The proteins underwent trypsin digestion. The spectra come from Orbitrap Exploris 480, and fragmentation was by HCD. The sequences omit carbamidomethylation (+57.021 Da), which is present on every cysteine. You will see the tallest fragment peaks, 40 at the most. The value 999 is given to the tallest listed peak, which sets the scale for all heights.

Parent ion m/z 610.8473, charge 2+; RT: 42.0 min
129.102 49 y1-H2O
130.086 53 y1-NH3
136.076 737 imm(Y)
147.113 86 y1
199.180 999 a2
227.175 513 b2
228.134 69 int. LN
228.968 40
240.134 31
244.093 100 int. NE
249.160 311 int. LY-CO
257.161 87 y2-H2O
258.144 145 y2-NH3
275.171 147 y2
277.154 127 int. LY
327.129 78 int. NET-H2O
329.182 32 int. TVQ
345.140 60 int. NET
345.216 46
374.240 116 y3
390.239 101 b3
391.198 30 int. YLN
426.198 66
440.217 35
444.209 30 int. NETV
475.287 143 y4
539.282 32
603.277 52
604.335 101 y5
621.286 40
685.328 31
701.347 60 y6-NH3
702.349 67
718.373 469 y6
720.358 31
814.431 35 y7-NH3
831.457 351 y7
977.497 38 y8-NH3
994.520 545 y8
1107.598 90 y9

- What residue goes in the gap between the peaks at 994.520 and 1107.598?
  The peaks are 113.078 apart, matching leucine or isoleucine (L/I) with residue mass 113.084.

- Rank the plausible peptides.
  LLYLNETVQK
Probability correct: 99%

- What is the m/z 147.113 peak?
  At m/z 147.113: y1, corresponding to the last residue (K), charge 1+.

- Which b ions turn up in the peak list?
  b2 and b3.

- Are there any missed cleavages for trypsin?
  None.